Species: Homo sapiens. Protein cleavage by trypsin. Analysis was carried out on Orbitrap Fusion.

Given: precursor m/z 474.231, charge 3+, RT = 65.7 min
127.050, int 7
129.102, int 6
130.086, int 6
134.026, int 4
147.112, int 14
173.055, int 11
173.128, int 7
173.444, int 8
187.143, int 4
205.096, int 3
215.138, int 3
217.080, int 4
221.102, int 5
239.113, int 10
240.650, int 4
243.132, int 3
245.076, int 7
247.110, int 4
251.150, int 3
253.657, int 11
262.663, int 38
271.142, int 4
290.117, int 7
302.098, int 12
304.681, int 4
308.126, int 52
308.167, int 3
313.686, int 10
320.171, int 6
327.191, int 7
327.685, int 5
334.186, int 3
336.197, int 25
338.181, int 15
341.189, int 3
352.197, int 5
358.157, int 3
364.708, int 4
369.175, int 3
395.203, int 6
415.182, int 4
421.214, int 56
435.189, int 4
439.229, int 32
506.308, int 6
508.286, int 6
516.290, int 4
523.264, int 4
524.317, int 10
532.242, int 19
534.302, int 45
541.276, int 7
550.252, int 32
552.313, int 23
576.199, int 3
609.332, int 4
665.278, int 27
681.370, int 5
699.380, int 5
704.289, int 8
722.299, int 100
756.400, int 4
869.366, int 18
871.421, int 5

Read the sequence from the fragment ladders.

Taking the precursor at m/z 474.231 with its charge of 3+, we get a neutral mass of 1419.671 Da.

y series read C-terminus first; origin at water plus a proton (19.018):
y1 147.112: +128.094 = K
y2 308.126: +161.014 = C(+58.01)
y3 421.214: +113.088 = L/I
y4 550.252: +129.038 = E
y5 665.278: +115.026 = D
y6 722.299: +57.021 = G
y7 869.366: +147.067 = F
Last y ion to MH+: 551.31 = a gap (residues unknown)

b-ion series, N-terminus onward, starting at 1.007 (a proton):
b ion 338.181: +337.174 = a gap (residues unknown)
b ion 439.229: +101.048 = T
b ion 552.313: +113.084 = L/I
b ion 699.380: +147.067 = F
b ion 756.400: +57.020 = G
b ion 871.421: +115.021 = D

These steps get as far as {337.174}TLFGDELC(cm)K, leaving the gaps open. Mass does not tell L from I, so L stands for either.

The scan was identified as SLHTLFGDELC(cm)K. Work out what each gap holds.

337.174 Da is SLH, whose residues add up to 337.175.
The peptide's calculated mass is 1419.670 Da.

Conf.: 0.99
Assigned peaks: 129.10 -> y1-H2O | 130.09 -> y1-NH3 | 147.11 -> y1 | 173.06 -> internal-GD | 173.13 -> a2 | 187.14 -> internal-TL-CO | 205.10 -> internal-FG | 215.14 -> internal-TL | 217.08 -> internal-DE-CO | 221.10 -> internal-HT-H2O | 239.11 -> internal-HT | 243.13 -> internal-EL | 245.08 -> internal-DE | 251.15 -> internal-LH | 290.12 -> y2-H2O | 302.10 -> internal-GDE | 308.13 -> y2 | 320.17 -> b3-H2O | 334.19 -> internal-LHT-H2O | 338.18 -> b3 | 341.19 -> b6-H2O++ | 352.20 -> internal-LHT | 358.16 -> internal-DEL | 415.18 -> internal-GDEL | 421.21 -> y3 | 435.19 -> y7++ | 439.23 -> b4 | 524.32 -> a5 | 532.24 -> y4-H2O | 534.30 -> b5-H2O | 550.25 -> y4 | 552.31 -> b5 | 665.28 -> y5 | 681.37 -> b6-H2O | 699.38 -> b6 | 704.29 -> y6-H2O | 722.30 -> y6 | 756.40 -> b7 | 869.37 -> y7 | 871.42 -> b8